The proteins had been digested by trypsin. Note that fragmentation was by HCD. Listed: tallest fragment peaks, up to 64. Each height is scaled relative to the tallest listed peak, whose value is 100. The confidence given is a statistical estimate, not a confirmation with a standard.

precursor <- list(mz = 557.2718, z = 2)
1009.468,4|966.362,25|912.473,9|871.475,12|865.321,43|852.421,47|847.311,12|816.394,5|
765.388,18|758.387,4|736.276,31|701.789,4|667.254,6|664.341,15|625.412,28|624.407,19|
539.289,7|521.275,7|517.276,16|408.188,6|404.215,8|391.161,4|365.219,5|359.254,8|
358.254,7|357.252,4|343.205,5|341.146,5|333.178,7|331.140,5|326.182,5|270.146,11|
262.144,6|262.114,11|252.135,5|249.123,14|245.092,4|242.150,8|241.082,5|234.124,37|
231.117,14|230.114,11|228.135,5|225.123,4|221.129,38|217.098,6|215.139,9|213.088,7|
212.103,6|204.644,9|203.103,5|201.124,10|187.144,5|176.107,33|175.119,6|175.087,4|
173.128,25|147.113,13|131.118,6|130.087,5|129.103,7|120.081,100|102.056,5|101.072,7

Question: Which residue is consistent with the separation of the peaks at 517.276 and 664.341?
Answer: Gap 147.065: phenylalanine (F), residue mass 147.068.

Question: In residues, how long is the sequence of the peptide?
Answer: Number of residues: 10.

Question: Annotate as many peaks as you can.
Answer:
y1	175.119
y3	343.205
y5	517.276
y6	664.341
y7	765.388
y8	852.421
y3-NH3	326.182
b2-NH3	245.092
b3-H2O	331.140
a2	234.124
Imm-F	120.081

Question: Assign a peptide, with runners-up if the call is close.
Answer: NFSTFSSPAR
Est. probability: 0.99